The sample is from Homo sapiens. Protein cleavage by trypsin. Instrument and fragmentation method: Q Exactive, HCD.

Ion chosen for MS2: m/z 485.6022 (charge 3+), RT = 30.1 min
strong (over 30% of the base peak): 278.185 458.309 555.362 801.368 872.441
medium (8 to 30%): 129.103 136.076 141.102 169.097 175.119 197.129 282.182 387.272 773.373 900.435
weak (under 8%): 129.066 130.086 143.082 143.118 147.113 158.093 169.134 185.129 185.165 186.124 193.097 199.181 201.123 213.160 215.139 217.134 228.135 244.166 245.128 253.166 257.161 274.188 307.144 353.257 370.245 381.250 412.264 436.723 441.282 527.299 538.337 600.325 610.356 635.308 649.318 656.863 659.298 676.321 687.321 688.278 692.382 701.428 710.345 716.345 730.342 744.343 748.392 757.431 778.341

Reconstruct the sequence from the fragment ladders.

A precursor at m/z 485.6022 with charge 3+ means a neutral mass of 1453.785 Da.

Reading from the C-terminal end, the y series starts at water plus a proton (19.018):
y1 175.119: +156.101 = R
y2 274.188: +99.069 = V
y3 387.272: +113.084 = L/I
y4 458.309: +71.037 = A
y5 555.362: +97.053 = P
How far from the last y ion to MH+? 899.43 = an unassigned stretch

Start at 1.007 (a proton) and follow the b series from the N-terminus:
b2 143.082: +142.075 = a mass that would fit A + A
b4 412.264: +269.182 = a gap that fits L/I + R (order open)
b5 527.299: +115.035 = D
b6 687.321: +160.022 = C(+57.02)
b7 744.343: +57.022 = G
b8 801.368: +57.025 = G
b9 900.435: +99.067 = V

Combined: <142.075><269.182>DC(+57.02)GGVPALVR. These steps give only the mass of each gap. L stands for leucine or isoleucine, which have the same mass.

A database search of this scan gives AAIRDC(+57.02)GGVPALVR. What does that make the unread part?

AA weighs 142.074, for the gap of 142.075.
IR weighs 269.185, for the gap of 269.182.
Its calculated mass is 1453.782 Da, and the precursor gives 1453.785.

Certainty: 0.99
Annotated peaks: 141.102 internal PA-CO | 143.082 b2 | 158.093 y1-NH3 | 169.097 internal PA | 169.134 internal VP-CO | 175.119 y1 | 185.129 internal AI | 185.165 internal LV-CO | 197.129 internal VP | 213.160 internal LV | 257.161 y2-NH3 | 274.188 y2 | 278.185 y5++ | 282.182 internal PAL | 370.245 y3-NH3 | 381.250 internal VPAL | 387.272 y3 | 412.264 b4 | 441.282 y4-NH3 | 458.309 y4 | 527.299 b5 | 538.337 y5-NH3 | 555.362 y5 | 600.325 y11++ | 656.863 y12++ | 687.321 b6 | 692.382 y13++ | 744.343 b7 | 773.373 a8 | 801.368 b8 | 872.441 a9 | 900.435 b9